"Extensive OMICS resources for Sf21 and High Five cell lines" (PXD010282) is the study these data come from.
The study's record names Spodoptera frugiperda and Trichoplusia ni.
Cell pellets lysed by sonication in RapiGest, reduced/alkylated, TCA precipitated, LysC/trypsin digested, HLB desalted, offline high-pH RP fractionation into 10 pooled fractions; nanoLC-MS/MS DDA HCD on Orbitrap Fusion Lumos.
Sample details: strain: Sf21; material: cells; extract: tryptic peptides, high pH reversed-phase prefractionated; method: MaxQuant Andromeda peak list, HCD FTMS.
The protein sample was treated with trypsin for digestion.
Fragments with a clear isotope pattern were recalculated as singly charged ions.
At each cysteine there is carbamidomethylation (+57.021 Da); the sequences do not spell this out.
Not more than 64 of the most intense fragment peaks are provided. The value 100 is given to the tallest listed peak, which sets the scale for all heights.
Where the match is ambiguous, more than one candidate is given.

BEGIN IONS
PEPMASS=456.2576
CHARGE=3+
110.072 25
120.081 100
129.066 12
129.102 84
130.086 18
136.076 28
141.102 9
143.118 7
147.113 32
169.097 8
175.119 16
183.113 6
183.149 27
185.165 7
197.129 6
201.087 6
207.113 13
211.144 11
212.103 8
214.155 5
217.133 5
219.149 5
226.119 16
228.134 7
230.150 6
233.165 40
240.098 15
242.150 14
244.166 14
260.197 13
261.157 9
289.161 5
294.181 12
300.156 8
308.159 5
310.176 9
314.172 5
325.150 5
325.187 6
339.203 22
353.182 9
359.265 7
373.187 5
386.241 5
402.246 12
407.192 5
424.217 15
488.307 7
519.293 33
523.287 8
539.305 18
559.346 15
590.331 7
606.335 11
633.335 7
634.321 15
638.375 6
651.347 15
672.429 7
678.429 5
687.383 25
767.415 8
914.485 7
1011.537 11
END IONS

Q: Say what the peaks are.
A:
immonium H 110.072
immonium F 120.081
y1 175.119
y2 289.161
internal-LNP 325.187
b3-NH3 339.203
y3 402.246
y4 539.305
y5 638.375
y6 767.415
y7 914.485
y8 1011.537

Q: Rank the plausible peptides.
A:
* KLNPFEVHINR | 99%

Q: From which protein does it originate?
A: Nucleolar protein 14 homolog (LOC118270217, A0A9R0D6I3, Spodoptera frugiperda), residues 28 to 38 (not unique: other genes encoding it, 1).